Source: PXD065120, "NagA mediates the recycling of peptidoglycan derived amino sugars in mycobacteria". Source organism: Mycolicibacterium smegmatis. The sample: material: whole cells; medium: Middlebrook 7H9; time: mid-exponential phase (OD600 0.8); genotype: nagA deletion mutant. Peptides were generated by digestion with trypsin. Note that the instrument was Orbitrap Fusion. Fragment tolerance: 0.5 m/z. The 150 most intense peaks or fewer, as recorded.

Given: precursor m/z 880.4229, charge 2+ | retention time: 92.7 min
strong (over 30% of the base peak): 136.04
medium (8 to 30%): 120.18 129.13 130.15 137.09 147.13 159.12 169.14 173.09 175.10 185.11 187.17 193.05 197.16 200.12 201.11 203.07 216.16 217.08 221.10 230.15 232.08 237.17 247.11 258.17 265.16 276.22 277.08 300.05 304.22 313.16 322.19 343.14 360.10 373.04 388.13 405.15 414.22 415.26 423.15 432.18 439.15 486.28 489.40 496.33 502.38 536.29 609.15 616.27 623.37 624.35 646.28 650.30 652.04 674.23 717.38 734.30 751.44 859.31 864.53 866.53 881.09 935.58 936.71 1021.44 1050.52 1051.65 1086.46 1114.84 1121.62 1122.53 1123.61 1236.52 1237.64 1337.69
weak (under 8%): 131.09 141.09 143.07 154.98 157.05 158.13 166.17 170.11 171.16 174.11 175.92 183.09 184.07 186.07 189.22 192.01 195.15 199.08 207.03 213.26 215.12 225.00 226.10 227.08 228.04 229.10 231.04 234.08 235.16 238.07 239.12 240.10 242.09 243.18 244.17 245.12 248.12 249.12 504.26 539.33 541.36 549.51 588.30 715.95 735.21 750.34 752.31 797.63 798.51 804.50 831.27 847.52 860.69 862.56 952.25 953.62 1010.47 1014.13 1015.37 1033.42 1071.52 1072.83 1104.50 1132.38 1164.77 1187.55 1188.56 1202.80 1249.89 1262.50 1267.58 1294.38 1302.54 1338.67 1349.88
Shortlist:
1) TGYTTDADALQSLFEK (0.99)
Modified residues: none
Molecular formula: C77H118N18O29
Calculated mass: 1758.8312 Da
Mass error: +0.0 ppm
Protein: DNA polymerase I (polA, I7G3P9)
Location: 583-598
Neutral mass: 1758.831 Da
Stretches of unproven order: T1-G2, L13-F14
Ions assigned: 120.18 -> immonium F; 129.13 -> y(1)-H2O; 136.04 -> immonium Y; 141.09 -> b(2)-H2O; 147.13 -> y(1); 159.12 -> b(2); 258.17 -> y(2)-H2O; 276.22 -> y(2); 304.22 -> b(3)-H2O; 322.19 -> b(3); 405.15 -> b(4)-H2O or y(3)-H2O; 423.15 -> b(4) or y(3); 496.33 -> a(5); 536.29 -> y(4); 623.37 -> y(5); 624.35 -> y(5) iso1; 751.44 -> y(6); 847.52 -> y(7)-NH3; 864.53 -> y(7); 935.58 -> y(8); 936.71 -> y(8) iso1; 1050.52 -> y(9); 1121.62 -> y(10); 1122.53 -> y(10) iso1; 1236.52 -> y(11); 1237.64 -> y(11) iso1; 1337.69 -> y(12) or b(13)